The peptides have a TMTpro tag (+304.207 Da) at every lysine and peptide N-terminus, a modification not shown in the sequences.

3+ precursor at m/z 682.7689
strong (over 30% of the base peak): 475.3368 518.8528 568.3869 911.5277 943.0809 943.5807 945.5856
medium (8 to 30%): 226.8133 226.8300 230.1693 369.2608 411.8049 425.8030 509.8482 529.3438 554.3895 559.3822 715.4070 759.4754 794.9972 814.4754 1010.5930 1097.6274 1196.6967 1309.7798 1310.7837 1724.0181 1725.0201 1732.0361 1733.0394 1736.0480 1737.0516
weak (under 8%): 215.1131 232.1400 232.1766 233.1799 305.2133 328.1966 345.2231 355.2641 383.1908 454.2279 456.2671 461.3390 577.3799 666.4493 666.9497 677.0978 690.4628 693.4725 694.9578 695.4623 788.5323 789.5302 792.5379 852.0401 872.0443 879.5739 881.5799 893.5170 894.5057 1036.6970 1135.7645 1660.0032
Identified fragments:
m/z 232.1400: y2
m/z 345.2231: y3
m/z 529.3438: y5
m/z 715.4070: y7
m/z 814.4754: y8
m/z 911.5277: y9
m/z 456.2671: y9^2+
m/z 1010.5930: y10
m/z 1097.6274: y11
m/z 1196.6967: y12
m/z 1309.7798: y13
m/z 369.2608: b1^2+
m/z 425.8030: b2^2+
m/z 475.3368: b3^2+
m/z 1036.6970: b4
m/z 518.8528: b4^2+
m/z 1135.7645: b5
m/z 568.3869: b5^2+
m/z 666.4493: b7^2+
m/z 694.9578: b8^2+
m/z 759.4754: b9^2+
m/z 794.9972: b10^2+
m/z 215.1131: y2-17
m/z 328.1966: y3-17
m/z 893.5170: y9-18
m/z 894.5057: y9-17
m/z 509.8482: b4-18^2+
m/z 559.3822: b5-18^2+
m/z 677.0978: prec-17^3+
m/z 383.1908: PVGE internal
m/z 454.2279: PVGEA internal
m/z 305.2133: tag ion
m/z 666.9497: b7^2+ M+1
m/z 695.4623: b8^2+ M+1
m/z 1310.7837: y13 M+1
Shortlist:
- KIVSVPVGEALLGR [99%]
Mods: only the fixed ones
Calculated monoisotopic mass: 2045.2858 Da
Cleavages seen: 12 of 13
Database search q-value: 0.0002
Taxon: Bdellovibrio bacteriovorus
Residues the ladder does not order: G13-R14

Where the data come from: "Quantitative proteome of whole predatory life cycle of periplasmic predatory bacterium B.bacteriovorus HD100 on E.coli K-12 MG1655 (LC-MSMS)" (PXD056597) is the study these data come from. Material from Bdellovibrio bacteriovorus HD100 was analysed. Conditions of this sample: strain: HD100 and K-12 MG1655; material: cell pellet; genotype: wild type; medium: Ca/HEPES buffer. The protease here was trypsin. Instrument for these spectra: Orbitrap Fusion Lumos.